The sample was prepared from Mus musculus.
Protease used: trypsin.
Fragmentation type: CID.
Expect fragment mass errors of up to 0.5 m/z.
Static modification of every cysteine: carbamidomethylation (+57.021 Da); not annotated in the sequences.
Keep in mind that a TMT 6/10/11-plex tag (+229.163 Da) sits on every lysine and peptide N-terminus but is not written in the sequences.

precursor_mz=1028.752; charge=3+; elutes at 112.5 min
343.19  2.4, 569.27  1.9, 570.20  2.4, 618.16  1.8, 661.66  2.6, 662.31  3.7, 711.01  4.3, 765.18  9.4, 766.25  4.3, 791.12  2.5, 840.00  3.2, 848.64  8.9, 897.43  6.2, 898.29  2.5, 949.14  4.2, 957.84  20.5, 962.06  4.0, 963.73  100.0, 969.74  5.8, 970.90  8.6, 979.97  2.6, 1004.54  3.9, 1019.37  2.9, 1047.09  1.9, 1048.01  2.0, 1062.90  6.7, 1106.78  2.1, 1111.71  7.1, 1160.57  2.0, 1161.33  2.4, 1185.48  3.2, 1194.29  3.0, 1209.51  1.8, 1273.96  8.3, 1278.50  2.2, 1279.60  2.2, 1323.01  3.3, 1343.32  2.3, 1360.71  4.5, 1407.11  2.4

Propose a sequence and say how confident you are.
  LPELNWRS[Phospho]DEEDEDS[Phospho]DFGEEQR	99%

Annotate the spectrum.
765.18: y6, 848.64: b12-H3PO4²⁺, 970.90: b14-H3PO4²⁺, 1273.96: y20-H3PO4²⁺, 1111.71: b16-H3PO4²⁺, 897.43: b12²⁺, 766.25: y6 isotope, 711.01: b9²⁺, 962.06: b13²⁺, 1185.48: b17-H3PO4²⁺, 840.00: b11²⁺, 1019.37: b14²⁺, 791.12: b11-H3PO4²⁺, 343.19: b1, 1278.50: b19-H3PO4²⁺, 1160.57: b16²⁺, 569.27: b3, 618.16: y5, 1209.51: y19-H3PO4²⁺

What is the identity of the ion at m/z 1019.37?
The signal at m/z 1019.37 corresponds to b14²⁺, namely the first 14 residues (LPELNWRSDEEDED), charge 2+.

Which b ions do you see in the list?
b1, b3, b9, b11, b12, b13, b14 and b16.

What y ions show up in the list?
y5 and y6.